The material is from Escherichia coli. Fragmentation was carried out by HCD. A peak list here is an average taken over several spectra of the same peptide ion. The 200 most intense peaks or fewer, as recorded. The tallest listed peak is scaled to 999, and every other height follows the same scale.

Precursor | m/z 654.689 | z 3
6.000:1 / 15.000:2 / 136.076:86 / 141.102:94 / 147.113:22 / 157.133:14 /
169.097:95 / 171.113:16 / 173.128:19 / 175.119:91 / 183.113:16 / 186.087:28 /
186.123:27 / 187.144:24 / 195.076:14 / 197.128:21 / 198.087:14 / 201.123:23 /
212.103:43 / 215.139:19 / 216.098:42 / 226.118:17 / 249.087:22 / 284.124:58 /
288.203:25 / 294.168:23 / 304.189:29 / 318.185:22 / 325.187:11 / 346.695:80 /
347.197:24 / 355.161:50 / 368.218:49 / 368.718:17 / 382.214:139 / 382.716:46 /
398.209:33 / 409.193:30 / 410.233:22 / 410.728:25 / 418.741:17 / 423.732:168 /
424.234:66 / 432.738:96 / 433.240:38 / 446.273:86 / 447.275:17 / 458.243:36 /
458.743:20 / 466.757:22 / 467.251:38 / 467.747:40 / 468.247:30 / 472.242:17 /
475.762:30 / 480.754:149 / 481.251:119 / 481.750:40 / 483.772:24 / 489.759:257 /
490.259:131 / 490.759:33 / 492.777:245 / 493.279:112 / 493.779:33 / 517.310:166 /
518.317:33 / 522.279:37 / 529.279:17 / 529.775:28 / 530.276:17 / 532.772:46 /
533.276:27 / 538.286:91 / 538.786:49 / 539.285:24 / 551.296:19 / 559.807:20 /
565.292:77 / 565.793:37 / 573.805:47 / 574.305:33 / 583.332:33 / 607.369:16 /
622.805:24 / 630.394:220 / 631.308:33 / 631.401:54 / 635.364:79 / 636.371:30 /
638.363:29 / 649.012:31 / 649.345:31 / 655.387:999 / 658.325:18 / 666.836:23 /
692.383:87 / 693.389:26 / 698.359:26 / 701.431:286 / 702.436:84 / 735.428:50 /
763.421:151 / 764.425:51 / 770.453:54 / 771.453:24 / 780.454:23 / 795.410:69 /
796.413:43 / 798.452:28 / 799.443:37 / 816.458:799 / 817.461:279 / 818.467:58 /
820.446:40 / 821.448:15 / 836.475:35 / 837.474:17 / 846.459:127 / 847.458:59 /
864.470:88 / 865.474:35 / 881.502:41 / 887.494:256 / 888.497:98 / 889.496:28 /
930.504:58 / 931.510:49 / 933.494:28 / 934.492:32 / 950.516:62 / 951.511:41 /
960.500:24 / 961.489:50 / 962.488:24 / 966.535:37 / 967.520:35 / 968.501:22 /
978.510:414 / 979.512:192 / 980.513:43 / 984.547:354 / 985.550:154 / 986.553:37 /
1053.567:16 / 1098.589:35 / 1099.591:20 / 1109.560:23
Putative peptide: HRDLLGATNPAN(deam)ALAGTLR
P(correct): 99%
Lower-ranked matches: none
Modifications: deamidation on N12
Elemental formula: C83H140N28O27
Monoisotopic mass: 1961.0443 Da
Intensity explained: 76%
Protein match: Nucleoside diphosphate kinase (ndk, P0A763)
Protein's organism: Escherichia coli
Order not shown by the fragments: H1-R2, G16-T17
Ions assigned: int PA-CO (141.102), int PA (169.097), int LG (171.113), y1 (175.119), y3-H2O^2+ (186.123), int TL-CO (187.144), int TL-H2O (197.128), int TN-H2O (198.087), int NP (212.103), int TL (215.139), int TN (216.098), int PAN(deam) (284.124), y2 (288.203), b2 (294.168), b5^2+ (318.185), b6^2+ (346.695), b6^2+ isotope (347.197), int PAN(deam)A (355.161), b7^2+ (382.214), b7^2+ isotope (382.716), b3 (409.193), b8-H2O^2+ (423.732), b8-H2O^2+ isotope (424.234), b8^2+ (432.738), b8^2+ isotope (433.240), y4 (446.273), y4 isotope (447.275), int PAN(deam)AL (468.247), b9-H2O^2+ (480.754), b9-H2O^2+ isotope (481.251), b9-H2O^2+ 2nd isotope (481.750), y10-H2O^2+ (483.772), b9^2+ (489.759), b9^2+ isotope (490.259), b9^2+ 2nd isotope (490.759), y10^2+ (492.777), y10^2+ isotope (493.279), y10^2+ 2nd isotope (493.779), y5 (517.310), y5 isotope (518.317), b4 (522.279), b10-H2O^2+ (529.279), b10-NH3^2+ (529.775), b10-NH3^2+ isotope (530.276), b10^2+ (538.286), b10^2+ isotope (538.786), int PAN(deam)ALA (539.285), b11-NH3^2+ (565.292), b11-NH3^2+ isotope (565.793), b11^2+ (573.805), b11^2+ isotope (574.305), a5 (607.369), b12-NH3^2+ (622.805), y6 (630.394), y6 isotope (631.401), b5 (635.364), b5 isotope (636.371), precursor-NH3^3+ (649.012), precursor-NH3^3+ isotope (649.345), b13-NH3^2+ (658.325), b13^2+ (666.836), b6 (692.383), b6 isotope (693.389), y7 (701.431), y7 isotope (702.436), a7 (735.428), b7 (763.421), b7 isotope (764.425), y8-H2O (798.452), y8 (816.458), y8 isotope (817.461), y8 2nd isotope (818.467), a8 (836.475), a8 isotope (837.474), b8-H2O (846.459), b8-H2O isotope (847.458), b8 (864.470), b8 isotope (865.474), y9 (887.494), y9 isotope (888.497), y9 2nd isotope (889.496), a9 (950.516), a9 isotope (951.511), b9-H2O (960.500), b9-NH3 (961.489), b9-NH3 isotope (962.488), y10-H2O (966.535), y10-NH3 (967.520), b9 (978.510), b9 isotope (979.512), b9 2nd isotope (980.513), y10 (984.547), y10 isotope (985.550), y10 2nd isotope (986.553), y11 (1098.589), y11 isotope (1099.591)